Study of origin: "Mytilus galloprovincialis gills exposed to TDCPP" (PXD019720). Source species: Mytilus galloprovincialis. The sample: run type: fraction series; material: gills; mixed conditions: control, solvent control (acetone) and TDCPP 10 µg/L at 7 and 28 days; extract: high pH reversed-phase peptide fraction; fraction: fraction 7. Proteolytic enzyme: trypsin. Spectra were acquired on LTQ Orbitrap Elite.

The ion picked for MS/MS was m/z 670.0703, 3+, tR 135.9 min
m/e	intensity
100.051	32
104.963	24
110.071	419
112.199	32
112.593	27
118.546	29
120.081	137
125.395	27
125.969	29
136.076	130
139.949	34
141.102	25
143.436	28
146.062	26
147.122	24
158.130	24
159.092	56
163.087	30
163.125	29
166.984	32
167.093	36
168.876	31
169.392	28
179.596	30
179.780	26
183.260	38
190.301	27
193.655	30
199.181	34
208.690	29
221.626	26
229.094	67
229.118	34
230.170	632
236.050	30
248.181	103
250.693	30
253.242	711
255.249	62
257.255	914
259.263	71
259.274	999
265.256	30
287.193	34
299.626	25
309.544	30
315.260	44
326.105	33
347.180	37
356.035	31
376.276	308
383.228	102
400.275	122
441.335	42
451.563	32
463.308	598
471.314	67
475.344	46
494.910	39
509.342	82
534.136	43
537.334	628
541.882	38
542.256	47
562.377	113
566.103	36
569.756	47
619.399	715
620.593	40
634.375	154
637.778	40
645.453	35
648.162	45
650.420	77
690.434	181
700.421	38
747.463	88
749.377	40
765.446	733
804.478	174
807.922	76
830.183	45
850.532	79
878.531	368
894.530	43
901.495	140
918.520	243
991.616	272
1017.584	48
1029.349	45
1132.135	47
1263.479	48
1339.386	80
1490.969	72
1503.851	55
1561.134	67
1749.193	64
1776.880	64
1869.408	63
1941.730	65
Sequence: [TMT6plex]-IGHIDLLVNNAGVSK[TMT6plex]
P(correct): 0.99
Mods: a TMT 6/10/11-plex tag on the N-terminus and a TMT 6/10/11-plex tag on K15
Calculated monoisotopic mass: 2007.1883 Da
Mass error: +0.4 ppm
Intensity explained: 51%
Backbone bonds with an ion: 13 of 14
Observed mass: 2007.189 Da
Order not shown by the fragments: I1-G2
Labelled peaks: 765.446 -> b5, 619.399 -> y4, 230.170 -> cleaved tag, 537.334 -> b3, 463.308 -> y2, 110.071 -> imm(H), 878.531 -> b6, 376.276 -> y1, 991.616 -> b7, 918.520 -> y7, 690.434 -> y5, 804.478 -> y6, 901.495 -> y7-NH3, 400.275 -> b2, 562.377 -> y3, 383.228 -> b5++, 509.342 -> a3, 850.532 -> a6, 650.420 -> b4, 229.094 -> int(NN), 1017.584 -> y8, 315.260 -> a1, 229.118 -> int(ID)